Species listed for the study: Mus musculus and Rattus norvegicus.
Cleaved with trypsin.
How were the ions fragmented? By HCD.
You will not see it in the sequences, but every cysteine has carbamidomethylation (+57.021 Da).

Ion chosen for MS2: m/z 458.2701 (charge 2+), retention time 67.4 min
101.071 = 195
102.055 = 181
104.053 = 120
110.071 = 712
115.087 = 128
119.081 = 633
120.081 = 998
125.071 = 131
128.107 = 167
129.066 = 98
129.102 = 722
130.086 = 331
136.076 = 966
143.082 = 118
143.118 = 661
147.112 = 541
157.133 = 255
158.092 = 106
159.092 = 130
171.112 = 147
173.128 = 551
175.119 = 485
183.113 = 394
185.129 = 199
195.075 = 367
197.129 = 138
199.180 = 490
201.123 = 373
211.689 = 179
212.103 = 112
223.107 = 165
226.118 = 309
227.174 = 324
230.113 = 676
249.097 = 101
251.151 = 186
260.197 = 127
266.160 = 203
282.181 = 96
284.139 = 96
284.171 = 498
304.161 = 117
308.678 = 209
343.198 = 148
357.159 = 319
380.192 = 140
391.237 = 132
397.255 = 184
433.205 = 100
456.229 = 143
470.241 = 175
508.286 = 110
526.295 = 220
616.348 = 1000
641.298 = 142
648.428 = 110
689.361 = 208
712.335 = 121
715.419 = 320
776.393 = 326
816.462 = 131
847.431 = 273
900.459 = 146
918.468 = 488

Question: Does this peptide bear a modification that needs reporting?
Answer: No, nothing to report.

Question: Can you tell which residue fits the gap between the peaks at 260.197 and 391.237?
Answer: Gap: 131.040 | Match: methionine (M) | Residue mass: 131.040

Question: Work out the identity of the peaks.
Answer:
immonium Q: 101.071
immonium M: 104.053
y1-H2O+: 129.102
y1-NH3+: 130.086
y1+: 147.112
a2+: 173.128
b2-H2O+: 183.113
b2+: 201.123
y2+: 260.197
b3-H2O+: 282.181
y5++: 308.678
int PQM: 357.159
y3+: 391.237
int VPQM: 456.229
int PQMI: 470.241
y5+: 616.348
y6+: 715.419
y7+: 816.462

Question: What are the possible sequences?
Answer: VTVPQMIK
Confidence in the match: 0.99
Probable co-eluting peptide: TQILAASYELHK (3+, m/z 458.59): b2+ 230.113, y2+ 284.171, b3+ 343.198, y3+ 397.255, y4+ 526.295, y5+ 689.361, y6+ 776.393, y7+ 847.431, y8+ 918.468